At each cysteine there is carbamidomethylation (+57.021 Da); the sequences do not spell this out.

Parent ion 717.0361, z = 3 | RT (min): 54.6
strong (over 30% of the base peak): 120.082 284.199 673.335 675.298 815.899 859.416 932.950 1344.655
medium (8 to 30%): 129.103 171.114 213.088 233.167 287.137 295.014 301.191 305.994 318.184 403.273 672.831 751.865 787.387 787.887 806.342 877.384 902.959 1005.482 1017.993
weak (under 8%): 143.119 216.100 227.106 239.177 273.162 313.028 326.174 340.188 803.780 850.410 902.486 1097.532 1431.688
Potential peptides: {"LGLFSGAASPELKCAACGKVL": 0.45, "LNGHPPGVWANGSAPHPERR": 0.15}
The evidence is split between these peptides.
Observed mass: 2148.086 Da
Matched peaks, taking the likeliest candidate:
284.20  b3
120.08  F immonium
171.11  b2
143.12  a2

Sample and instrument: The sample material stems from Homo sapiens. Fragmentation by HCD.